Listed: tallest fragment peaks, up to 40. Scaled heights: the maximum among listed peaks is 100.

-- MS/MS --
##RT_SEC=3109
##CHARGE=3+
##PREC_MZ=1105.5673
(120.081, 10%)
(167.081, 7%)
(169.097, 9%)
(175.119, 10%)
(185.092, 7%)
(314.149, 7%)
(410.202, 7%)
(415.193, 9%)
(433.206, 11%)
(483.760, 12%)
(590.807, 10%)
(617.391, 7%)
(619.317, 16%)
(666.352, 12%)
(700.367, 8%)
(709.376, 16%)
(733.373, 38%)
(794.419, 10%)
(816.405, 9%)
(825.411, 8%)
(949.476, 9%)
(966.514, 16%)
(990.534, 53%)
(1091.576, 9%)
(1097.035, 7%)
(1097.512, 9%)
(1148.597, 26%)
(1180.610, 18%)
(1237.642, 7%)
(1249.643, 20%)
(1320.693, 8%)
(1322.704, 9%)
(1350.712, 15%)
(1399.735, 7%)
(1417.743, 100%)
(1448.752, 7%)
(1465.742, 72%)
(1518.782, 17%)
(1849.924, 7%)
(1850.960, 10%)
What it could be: {"RPIHLSFDVDGLDPSFTPATGTPVQGGLTYR": "99%"}
Mods: none | Calculated monoisotopic mass: 3313.6731 Da | Precursor error: +2.1 ppm | Bond coverage: 17 of 30 | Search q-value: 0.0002 | Protein match: Arginase-1 (ARG1, Q2KJ64) | Location: 225-255 | Observed mass: 3313.680 Da | Residues the ladder does not order: R1-L5, S6-D8, V9-D10, P14-S15, P23-V24, G26-Y30
Fragment annotation: {"y14": 1417.743, "b13": 1465.742, "y9": 990.534, "b13^2": 733.373, "y11": 1148.597, "y12": 1249.643, "b10": 1180.610, "y15": 1518.782, "b11^2": 619.317, "b8": 966.514, "y14^2": 709.376, "b12": 1350.712, "y6": 666.352, "b8^2": 483.760, "PSFT internal": 433.206, "imm(F)": 120.081, "y1": 175.119, "y7": 794.419, "b10^2": 590.807, "b15-18^2": 816.405, "PA internal": 169.097, "b17^2": 949.476, "y10": 1091.576, "y13": 1320.693, "y14-18^2": 700.367, "b15^2": 825.411, "b11": 1237.642, "y18": 1849.924, "PS internal": 185.092, "b5": 617.391, "y14-18": 1399.735, "PS-18 internal": 167.081}

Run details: The sample was prepared from Bos taurus. Sample details: strain: Holstein; material: rumen epithelium. The proteins were cleaved with trypsin. Setup: Q Exactive HF, HCD.